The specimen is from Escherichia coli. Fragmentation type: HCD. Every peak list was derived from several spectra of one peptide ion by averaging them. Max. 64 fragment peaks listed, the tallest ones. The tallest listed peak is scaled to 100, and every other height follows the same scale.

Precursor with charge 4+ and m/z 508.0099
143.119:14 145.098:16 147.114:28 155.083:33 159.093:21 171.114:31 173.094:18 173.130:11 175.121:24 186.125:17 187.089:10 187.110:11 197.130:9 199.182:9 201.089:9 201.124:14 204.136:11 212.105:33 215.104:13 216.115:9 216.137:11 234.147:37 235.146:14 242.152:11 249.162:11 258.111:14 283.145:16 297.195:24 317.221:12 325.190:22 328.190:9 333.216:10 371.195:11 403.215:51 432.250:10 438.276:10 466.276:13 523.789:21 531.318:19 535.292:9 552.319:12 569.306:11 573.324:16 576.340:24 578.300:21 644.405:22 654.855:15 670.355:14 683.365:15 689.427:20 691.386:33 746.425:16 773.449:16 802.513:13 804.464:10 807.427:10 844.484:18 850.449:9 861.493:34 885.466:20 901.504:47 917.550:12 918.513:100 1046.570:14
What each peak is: 147.114 y1 +K, 746.425 y6, 466.276 y8++ +GK, 1046.570 y9 +D, 523.789 y9++, 573.324 y10++ +V, 654.855 y11++ +Y, 807.427 y14++ +SAF, 173.094 b2 +AT, 155.083 b2-H2O, 212.105 b3-H2O, 145.098 a2, 159.093 W immonium
Leading candidate: ATGWSAFYVDGKWVEGKK - 90%
Matched intensity: 21%; Species: Escherichia coli; Residues whose order the peaks leave open: A1-T2, G3-W4, S5-F7, G11-K12, W13-K17